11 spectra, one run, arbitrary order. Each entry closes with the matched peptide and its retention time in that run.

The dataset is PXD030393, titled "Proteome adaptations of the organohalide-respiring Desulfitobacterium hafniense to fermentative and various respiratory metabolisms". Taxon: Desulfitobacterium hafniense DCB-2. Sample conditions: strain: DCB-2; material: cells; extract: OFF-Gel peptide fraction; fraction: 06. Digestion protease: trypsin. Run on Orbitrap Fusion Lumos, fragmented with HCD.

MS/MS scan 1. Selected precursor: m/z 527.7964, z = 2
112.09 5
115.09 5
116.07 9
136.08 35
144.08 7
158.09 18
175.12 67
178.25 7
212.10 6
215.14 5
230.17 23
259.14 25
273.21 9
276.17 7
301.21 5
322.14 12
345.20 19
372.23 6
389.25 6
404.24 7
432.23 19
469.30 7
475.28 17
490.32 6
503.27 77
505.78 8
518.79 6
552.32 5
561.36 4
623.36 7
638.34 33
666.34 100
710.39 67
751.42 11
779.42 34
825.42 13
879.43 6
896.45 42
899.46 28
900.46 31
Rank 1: (tmt)-DSAYLTR (0.99)
Peaks accounted for: 112.09 -> imm(R-NH3), 136.08 -> imm(Y), 158.09 -> y1-NH3, 175.12 -> y1, 215.14 -> int LT, 230.17 -> intact tag, 259.14 -> y2-NH3, 276.17 -> y2, 322.14 -> int SAY, 345.20 -> b1, 372.23 -> y3-NH3, 389.25 -> y3, 404.24 -> a2, 432.23 -> b2, 475.28 -> a3, 503.27 -> b3, 518.79 -> precursor-H2O++, 552.32 -> y4, 623.36 -> y5, 638.34 -> a4, 666.34 -> b4, 710.39 -> y6, 751.42 -> a5, 779.42 -> b5
Eluted at 57.9 min

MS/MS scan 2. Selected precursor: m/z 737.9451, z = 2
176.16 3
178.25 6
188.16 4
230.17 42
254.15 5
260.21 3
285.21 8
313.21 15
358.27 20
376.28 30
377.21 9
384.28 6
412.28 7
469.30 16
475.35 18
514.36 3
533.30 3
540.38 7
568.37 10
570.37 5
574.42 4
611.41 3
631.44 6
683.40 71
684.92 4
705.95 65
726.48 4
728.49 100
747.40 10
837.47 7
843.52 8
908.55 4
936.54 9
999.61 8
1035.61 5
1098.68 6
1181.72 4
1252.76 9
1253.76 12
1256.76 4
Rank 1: (tmt)-M(ox)VGVDPGVVK(tmt) (0.99)
Peaks accounted for: 230.17 -> intact tag, 254.15 -> int PGV, 358.27 -> y1-H2O, 376.28 -> y1, 377.21 -> b1, 412.28 -> b2-CH4SO, 469.30 -> b3-CH4SO, 475.35 -> y2, 533.30 -> b3, 568.37 -> b4-CH4SO, 574.42 -> y3, 631.44 -> y4, 683.40 -> b5-CH4SO, 705.95 -> precursor-CH4SO++, 728.49 -> y5, 747.40 -> b5, 837.47 -> b7-CH4SO, 843.52 -> y6, 936.54 -> b8-CH4SO, 999.61 -> y8, 1035.61 -> b9-CH4SO, 1098.68 -> y9
Eluted at 77.1 min

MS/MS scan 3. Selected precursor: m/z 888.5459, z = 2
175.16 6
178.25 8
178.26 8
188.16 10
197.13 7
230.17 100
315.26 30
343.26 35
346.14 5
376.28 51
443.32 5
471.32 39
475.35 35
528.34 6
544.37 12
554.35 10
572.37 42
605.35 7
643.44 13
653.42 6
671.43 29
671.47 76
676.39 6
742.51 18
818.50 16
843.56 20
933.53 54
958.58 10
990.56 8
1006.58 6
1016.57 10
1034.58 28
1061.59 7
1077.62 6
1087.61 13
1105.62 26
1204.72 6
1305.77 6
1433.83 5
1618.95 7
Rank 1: (tmt)-IQTVFDTAPVVK(tmt) (0.99)
Peaks accounted for: 197.13 -> int PV, 230.17 -> intact tag, 315.26 -> a1, 343.26 -> b1, 376.28 -> y1, 443.32 -> a2, 471.32 -> b2, 475.35 -> y2, 544.37 -> a3, 554.35 -> b3-H2O, 572.37 -> b3, 643.44 -> a4, 653.42 -> b4-H2O, 671.43 -> b4, 671.47 -> y4, 742.51 -> y5, 818.50 -> b5, 843.56 -> y6, 933.53 -> b6, 958.58 -> y7, 1006.58 -> a7, 1016.57 -> b7-H2O, 1034.58 -> b7, 1077.62 -> a8, 1087.61 -> b8-H2O, 1105.62 -> b8, 1204.72 -> y9, 1305.77 -> y10, 1433.83 -> y11
Eluted at 102.6 min

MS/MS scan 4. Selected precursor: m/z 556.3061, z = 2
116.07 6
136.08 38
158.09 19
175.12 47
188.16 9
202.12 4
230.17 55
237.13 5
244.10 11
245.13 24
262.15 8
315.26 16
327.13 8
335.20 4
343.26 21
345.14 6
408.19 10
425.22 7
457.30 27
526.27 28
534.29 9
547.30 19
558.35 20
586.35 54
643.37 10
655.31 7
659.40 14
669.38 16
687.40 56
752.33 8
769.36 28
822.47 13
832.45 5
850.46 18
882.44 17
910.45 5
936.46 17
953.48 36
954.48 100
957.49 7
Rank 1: (tmt)-LNETYSR (0.99)
Peaks accounted for: 136.08 -> imm(Y), 158.09 -> y1-NH3, 175.12 -> y1, 230.17 -> intact tag, 244.10 -> int NE, 245.13 -> y2-NH3, 262.15 -> y2, 315.26 -> a1, 327.13 -> int NET-H2O, 343.26 -> b1, 345.14 -> int NET, 408.19 -> y3-NH3, 425.22 -> y3, 457.30 -> b2, 526.27 -> y4, 547.30 -> precursor-H2O++, 558.35 -> a3, 586.35 -> b3, 655.31 -> y5, 659.40 -> a4, 669.38 -> b4-H2O, 687.40 -> b4, 752.33 -> y6-NH3, 769.36 -> y6, 822.47 -> a5, 832.45 -> b5-H2O, 850.46 -> b5
Eluted at 57.0 min

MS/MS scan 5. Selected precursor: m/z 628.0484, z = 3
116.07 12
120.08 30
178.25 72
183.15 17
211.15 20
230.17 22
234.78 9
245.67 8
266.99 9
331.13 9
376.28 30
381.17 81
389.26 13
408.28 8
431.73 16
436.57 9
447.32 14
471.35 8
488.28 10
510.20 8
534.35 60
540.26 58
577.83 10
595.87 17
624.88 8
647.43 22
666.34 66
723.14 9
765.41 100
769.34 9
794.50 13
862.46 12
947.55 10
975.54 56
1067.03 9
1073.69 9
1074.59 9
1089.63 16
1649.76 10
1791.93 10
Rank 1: (tmt)-SFSDVPIIFLSAK(tmt) (0.99)
Peaks accounted for: 120.08 -> imm(F), 183.15 -> int PI-CO, 211.15 -> int PI, 230.17 -> intact tag, 376.28 -> y1, 447.32 -> y2, 534.35 -> y3, 647.43 -> y4, 666.34 -> b4, 765.41 -> b5, 794.50 -> y5, 862.46 -> b6, 947.55 -> a7, 975.54 -> b7
Eluted at 122.0 min

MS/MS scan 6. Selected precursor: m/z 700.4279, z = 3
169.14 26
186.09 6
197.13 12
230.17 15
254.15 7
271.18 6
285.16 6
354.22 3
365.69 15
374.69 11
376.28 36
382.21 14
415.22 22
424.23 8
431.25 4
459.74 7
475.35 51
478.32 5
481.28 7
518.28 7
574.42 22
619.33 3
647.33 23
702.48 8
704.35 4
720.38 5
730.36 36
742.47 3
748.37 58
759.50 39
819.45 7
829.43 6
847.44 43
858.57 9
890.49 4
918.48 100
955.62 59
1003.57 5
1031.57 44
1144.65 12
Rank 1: (tmt)-SNSETVALLPVGQVVK(tmt) (0.99)
Peaks accounted for: 169.14 -> int PV-CO, 186.09 -> int GQ, 197.13 -> int PV, 230.17 -> intact tag, 254.15 -> int PVG, 285.16 -> int VGQ, 376.28 -> y1, 382.21 -> int PVGQ, 431.25 -> b2, 475.35 -> y2, 478.32 -> y7++, 481.28 -> int PVGQV, 518.28 -> b3, 574.42 -> y3, 619.33 -> a4, 647.33 -> b4, 702.48 -> y4, 720.38 -> a5, 730.36 -> b5-H2O, 742.47 -> y5-NH3, 748.37 -> b5, 759.50 -> y5, 819.45 -> a6, 829.43 -> b6-H2O, 847.44 -> b6, 858.57 -> y6, 890.49 -> a7, 918.48 -> b7, 955.62 -> y7, 1003.57 -> a8, 1031.57 -> b8, 1144.65 -> b9
Eluted at 101.5 min

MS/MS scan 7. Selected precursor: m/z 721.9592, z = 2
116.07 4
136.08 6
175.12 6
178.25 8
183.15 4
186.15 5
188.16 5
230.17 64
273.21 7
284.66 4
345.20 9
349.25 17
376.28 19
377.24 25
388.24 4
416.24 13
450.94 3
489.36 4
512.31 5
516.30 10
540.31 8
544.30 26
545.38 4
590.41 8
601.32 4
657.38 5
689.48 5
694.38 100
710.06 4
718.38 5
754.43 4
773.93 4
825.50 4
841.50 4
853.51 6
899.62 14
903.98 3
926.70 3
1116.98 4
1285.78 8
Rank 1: (tmt)-DAQPLVTLK(tmt) (0.99)
Peaks accounted for: 230.17 -> intact tag, 345.20 -> b1, 376.28 -> y1, 388.24 -> a2, 416.24 -> b2, 489.36 -> y2, 516.30 -> a3, 544.30 -> b3, 590.41 -> y3, 689.48 -> y4, 754.43 -> b5, 825.50 -> a6, 853.51 -> b6, 899.62 -> y6
Eluted at 85.4 min

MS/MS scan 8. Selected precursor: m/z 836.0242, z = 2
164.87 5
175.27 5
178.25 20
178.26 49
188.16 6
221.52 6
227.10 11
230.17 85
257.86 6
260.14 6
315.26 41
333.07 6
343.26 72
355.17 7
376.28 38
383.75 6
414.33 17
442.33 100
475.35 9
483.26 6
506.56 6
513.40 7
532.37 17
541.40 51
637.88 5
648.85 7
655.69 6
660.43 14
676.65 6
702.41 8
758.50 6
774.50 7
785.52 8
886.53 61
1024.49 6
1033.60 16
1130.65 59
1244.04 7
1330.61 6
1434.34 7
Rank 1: (tmt)-IVVPFPEQGVK(tmt) (0.99)
Peaks accounted for: 227.10 -> int PE, 230.17 -> intact tag, 315.26 -> a1, 343.26 -> b1, 355.17 -> int PEQ, 376.28 -> y1, 414.33 -> a2, 442.33 -> b2, 475.35 -> y2, 513.40 -> a3, 532.37 -> y3, 541.40 -> b3, 660.43 -> y4, 785.52 -> b5, 886.53 -> y6, 1033.60 -> y7, 1130.65 -> y8
Eluted at 101.8 min

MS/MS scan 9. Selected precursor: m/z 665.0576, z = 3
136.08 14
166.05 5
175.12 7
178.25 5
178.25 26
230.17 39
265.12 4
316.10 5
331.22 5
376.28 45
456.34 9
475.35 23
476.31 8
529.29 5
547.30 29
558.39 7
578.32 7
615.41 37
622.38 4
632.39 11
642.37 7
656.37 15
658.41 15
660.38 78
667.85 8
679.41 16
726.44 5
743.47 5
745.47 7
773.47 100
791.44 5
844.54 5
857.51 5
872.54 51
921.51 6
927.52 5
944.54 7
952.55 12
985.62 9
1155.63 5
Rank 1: (tmt)-ESTLLVLSNQGM(ox)VK(tmt) (0.99)
Peaks accounted for: 230.17 -> intact tag, 331.22 -> a1, 376.28 -> y1, 475.35 -> y2, 529.29 -> b3-H2O, 547.30 -> b3, 558.39 -> y3-CH4SO, 615.41 -> y4-CH4SO, 622.38 -> y3, 632.39 -> a4, 642.37 -> b4-H2O, 660.38 -> b4, 679.41 -> y4, 743.47 -> y5-CH4SO, 745.47 -> a5, 773.47 -> b5, 844.54 -> a6, 857.51 -> y6-CH4SO, 872.54 -> b6, 921.51 -> y6, 944.54 -> y7-CH4SO, 985.62 -> b7
Eluted at 93.0 min

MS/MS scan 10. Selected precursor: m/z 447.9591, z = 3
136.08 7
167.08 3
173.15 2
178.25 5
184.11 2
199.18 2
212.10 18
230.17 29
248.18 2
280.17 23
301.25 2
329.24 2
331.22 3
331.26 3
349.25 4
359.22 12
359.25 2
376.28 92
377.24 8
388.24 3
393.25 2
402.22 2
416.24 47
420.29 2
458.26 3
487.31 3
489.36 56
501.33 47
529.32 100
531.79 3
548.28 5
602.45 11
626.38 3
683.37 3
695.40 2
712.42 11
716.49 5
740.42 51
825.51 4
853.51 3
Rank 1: (tmt)-EGLPNLLK(tmt) (0.99)
Peaks accounted for: 184.11 -> int PN-CO, 212.10 -> int PN, 230.17 -> intact tag, 331.22 -> a1, 359.22 -> b1, 359.25 -> y1-NH3, 376.28 -> y1, 388.24 -> a2, 416.24 -> b2, 489.36 -> y2, 501.33 -> a3, 529.32 -> b3, 602.45 -> y3, 626.38 -> b4, 712.42 -> a5, 716.49 -> y4, 740.42 -> b5, 825.51 -> a6, 853.51 -> b6
Eluted at 95.1 min

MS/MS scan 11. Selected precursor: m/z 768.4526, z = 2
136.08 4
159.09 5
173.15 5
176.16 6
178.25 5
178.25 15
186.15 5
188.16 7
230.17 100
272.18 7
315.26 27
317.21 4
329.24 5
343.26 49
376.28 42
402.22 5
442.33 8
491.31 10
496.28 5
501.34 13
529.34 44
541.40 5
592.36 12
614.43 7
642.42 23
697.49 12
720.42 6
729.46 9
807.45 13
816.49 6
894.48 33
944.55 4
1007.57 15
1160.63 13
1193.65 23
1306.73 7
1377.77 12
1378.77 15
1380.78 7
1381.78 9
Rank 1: (tmt)-LWISSQTDK(tmt) (0.99)
Peaks accounted for: 159.09 -> imm(W), 230.17 -> intact tag, 315.26 -> a1, 343.26 -> b1, 376.28 -> y1, 491.31 -> y2, 501.34 -> a2, 529.34 -> b2, 592.36 -> y3, 614.43 -> a3, 642.42 -> b3, 720.42 -> y4, 729.46 -> b4, 807.45 -> y5, 816.49 -> b5, 894.48 -> y6, 944.55 -> b6, 1007.57 -> y7, 1160.63 -> b8, 1193.65 -> y8
Eluted at 88.7 min